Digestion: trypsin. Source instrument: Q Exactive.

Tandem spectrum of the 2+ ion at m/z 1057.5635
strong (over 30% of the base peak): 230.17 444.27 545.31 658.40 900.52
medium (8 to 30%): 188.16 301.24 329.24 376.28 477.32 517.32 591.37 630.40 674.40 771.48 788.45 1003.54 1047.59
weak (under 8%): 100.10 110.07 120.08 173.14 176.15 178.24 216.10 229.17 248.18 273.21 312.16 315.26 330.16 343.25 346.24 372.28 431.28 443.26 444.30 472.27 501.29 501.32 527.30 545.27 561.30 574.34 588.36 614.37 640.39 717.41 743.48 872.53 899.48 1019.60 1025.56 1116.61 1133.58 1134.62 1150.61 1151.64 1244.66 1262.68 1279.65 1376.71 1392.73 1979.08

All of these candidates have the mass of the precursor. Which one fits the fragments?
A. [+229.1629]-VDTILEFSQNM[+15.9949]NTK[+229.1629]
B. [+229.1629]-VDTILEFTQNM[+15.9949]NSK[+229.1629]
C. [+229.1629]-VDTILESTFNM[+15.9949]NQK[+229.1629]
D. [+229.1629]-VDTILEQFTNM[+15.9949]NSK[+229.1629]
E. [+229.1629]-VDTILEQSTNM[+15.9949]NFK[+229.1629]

Final answer: A, [+229.1629]-VDTILEFSQNM[+15.9949]NTK[+229.1629]. Matching the b and y ions to the spectrum gives 12 for A, 8 for B, 7 for C, 7 for D and 7 for E.

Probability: 0.99
Assigned peaks: int SQ (216.10), whole tag (230.17), a1 (301.24), int DTI-H2O (312.16), b1 (329.24), int DTI (330.16), y1 (376.28), b2 (444.27), y2 (477.32), a3 (517.32), b3-H2O (527.30), b3 (545.31), y3-NH3 (574.34), y3 (591.37), a4 (630.40), b4-H2O (640.39), b4 (658.40), y4-CH4SO (674.40), a5 (743.48), b5 (771.48), y5-CH4SO (788.45), a6 (872.53), b6 (900.52), y7-CH4SO (1003.54), a7 (1019.60), precursor-CH4SO^2+ (1025.56), b7 (1047.59), b8-H2O (1116.61), b8 (1134.62), y8-CH4SO (1150.61), b9 (1262.68), y9-CH4SO (1279.65), y10-CH4SO (1392.73)